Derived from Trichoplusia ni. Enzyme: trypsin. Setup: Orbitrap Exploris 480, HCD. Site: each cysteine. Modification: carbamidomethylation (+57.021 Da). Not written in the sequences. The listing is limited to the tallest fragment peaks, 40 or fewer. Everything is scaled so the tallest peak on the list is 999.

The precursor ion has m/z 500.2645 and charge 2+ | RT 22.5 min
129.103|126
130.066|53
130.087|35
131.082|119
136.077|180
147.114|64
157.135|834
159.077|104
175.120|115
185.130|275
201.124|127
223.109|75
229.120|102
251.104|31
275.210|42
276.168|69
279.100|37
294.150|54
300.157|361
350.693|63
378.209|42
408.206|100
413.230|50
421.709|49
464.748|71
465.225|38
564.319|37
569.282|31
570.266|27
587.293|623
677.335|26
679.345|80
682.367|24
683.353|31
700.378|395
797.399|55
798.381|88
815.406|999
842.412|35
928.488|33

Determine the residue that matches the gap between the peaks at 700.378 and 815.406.
Measured gap 115.028 versus residue mass 115.027: a match to aspartate (D).

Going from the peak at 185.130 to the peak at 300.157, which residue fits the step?
Difference 115.027, in line with aspartate (D) (residue mass 115.027).

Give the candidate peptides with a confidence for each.
ALDLSSHTR (firm)

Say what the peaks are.
y7 = 815.406, a2 = 157.135, y5 = 587.293, y6 = 700.378, b3 = 300.157, b2 = 185.130, internal-LS = 201.124, y1 = 175.120, internal-LD = 229.120, y7²⁺ = 408.206, y7-NH3 = 798.381, y8²⁺ = 464.748, y2 = 276.168, y6²⁺ = 350.693, y7-H2O = 797.399, y5²⁺ = 294.150, y3 = 413.230, y8 = 928.488, y5-H2O = 569.282, y6-NH3 = 683.353, y5-NH3 = 570.266, y6-H2O = 682.367

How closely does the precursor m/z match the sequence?
The m/z calculates to 500.2645, so the error is -0.1 ppm.